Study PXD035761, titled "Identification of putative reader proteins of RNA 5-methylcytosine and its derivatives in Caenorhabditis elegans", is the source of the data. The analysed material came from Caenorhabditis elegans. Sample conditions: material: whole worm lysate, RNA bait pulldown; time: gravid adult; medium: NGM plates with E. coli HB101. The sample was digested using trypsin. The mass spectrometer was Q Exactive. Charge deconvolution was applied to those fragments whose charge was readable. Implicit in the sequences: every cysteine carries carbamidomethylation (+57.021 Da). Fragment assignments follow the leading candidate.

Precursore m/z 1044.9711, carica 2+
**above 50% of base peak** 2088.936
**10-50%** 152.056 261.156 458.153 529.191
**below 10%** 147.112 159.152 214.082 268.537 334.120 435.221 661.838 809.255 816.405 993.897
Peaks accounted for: {"147.112": "y1 +K", "261.156": "y2 +N", "816.405": "y15^2", "214.082": "b2 +[Formyl]-NA", "458.153": "b4 +ED", "529.191": "b5 +A", "2088.936": "prec"}
Putative peptide: [Formyl]-NAEDALLDITREDGGDDNK
Confidence: 40%
Competing matches: another sequence or form 60%
Observed mass: 2087.928 Da